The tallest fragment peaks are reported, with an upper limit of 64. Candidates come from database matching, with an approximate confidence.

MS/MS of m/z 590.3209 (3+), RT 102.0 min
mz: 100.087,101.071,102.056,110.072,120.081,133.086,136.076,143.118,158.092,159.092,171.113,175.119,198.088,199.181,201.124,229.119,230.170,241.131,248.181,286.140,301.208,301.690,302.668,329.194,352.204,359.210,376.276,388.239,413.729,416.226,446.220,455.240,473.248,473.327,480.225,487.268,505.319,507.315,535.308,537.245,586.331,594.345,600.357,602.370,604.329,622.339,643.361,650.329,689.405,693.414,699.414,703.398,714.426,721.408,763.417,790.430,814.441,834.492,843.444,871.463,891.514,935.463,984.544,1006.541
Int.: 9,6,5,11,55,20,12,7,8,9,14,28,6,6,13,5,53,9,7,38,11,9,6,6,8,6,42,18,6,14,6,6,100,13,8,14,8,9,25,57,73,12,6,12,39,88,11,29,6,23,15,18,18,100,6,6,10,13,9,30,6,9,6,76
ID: [+229.1629]-ASFSVLGDILGSAM[+15.9949]R
Confidence: 0.99
Other candidates: none
Chemical formula: C74[13C]4H130N19[15N]O24S
Calculated monoisotopic mass: 1767.9392 Da
Error: +0.9 ppm
Backbone bonds with an ion: 12 of 14
Organism: Bos taurus
Observed mass: 1767.941 Da
Residues whose order the peaks leave open: S12-M14
Assignments:
175.119 y1+
480.225 y4+
537.245 y5+
650.329 y6+
763.417 y7+
935.463 y9+
301.208 b1+
388.239 b2+
535.308 b3+
622.339 b4+
721.408 b5+
834.492 b6+
891.514 b7+
1006.541 b8+
158.092 y1-NH3+
329.194 y3-CH4SO+
416.226 y4-CH4SO+
473.248 y5-CH4SO+
586.331 y6-CH4SO+
699.414 y7-CH4SO+
814.441 y8-CH4SO+
871.463 y9-CH4SO+
984.544 y10-CH4SO+
604.329 b4-H2O+
703.398 b5-H2O+
507.315 a3+
594.345 a4+
693.414 a5+
143.118 internal-LG-CO
171.113 internal-LG
201.124 internal-DI-CO
229.119 internal-DI
286.140 internal-LGD
120.081 F immonium
230.170 tag ion

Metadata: Source organism: Bos taurus. Experimental condition: material: serum. The proteins underwent trypsin digestion. The experiment used Q Exactive as its mass spectrometer.